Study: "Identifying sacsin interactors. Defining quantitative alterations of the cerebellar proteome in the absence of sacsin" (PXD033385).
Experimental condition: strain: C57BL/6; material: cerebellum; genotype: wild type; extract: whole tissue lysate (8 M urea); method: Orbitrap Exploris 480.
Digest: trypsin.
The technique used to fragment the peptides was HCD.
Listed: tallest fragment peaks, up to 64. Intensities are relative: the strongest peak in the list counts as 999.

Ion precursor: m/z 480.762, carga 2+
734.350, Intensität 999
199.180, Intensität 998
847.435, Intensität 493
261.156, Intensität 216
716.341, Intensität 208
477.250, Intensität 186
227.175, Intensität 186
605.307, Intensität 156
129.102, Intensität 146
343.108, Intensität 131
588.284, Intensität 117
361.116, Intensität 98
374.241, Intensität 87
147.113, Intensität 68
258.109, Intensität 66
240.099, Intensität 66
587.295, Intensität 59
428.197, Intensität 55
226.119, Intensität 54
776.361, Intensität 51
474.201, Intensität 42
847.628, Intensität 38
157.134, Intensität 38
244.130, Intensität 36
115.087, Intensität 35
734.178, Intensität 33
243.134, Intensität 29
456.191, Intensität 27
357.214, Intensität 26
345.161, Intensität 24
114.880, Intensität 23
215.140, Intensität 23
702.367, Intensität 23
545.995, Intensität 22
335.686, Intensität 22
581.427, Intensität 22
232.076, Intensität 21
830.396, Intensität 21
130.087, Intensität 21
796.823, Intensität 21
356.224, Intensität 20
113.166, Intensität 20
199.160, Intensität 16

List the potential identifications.
IIEQCLNK (0.99)

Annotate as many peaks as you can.
147.113: y(1); 261.156: y(2); 374.241: y(3); 477.250: y(4); 605.307: y(5); 734.350: y(6); 847.435: y(7); 227.175: b(2); 129.102: y(1)-H2O; 130.087: y(1)-NH3; 244.130: y(2)-NH3; 357.214: y(3)-NH3; 588.284: y(5)-NH3; 716.341: y(6)-H2O; 199.180: a(2); 215.140: internal IE-CO; 232.076: internal QC; 240.099: internal EQ-H2O; 243.134: internal IE; 258.109: internal EQ; 343.108: internal EQC-H2O; 345.161: internal QCL; 361.116: internal EQC; 474.201: internal IEQC

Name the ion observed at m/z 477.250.
The peak at m/z 477.250 comes from y(4), that is, the last 4 residues (CLNK), charge 1+.

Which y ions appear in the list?
y1, y2, y3, y4, y5, y6 and y7.

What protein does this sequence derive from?
NADH dehydrogenase [ubiquinone] iron-sulfur protein 2, mitochondrial (Ndufs2, Q91WD5, Mus musculus), residues 343 to 350.

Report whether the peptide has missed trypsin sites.
Missed sites: 0.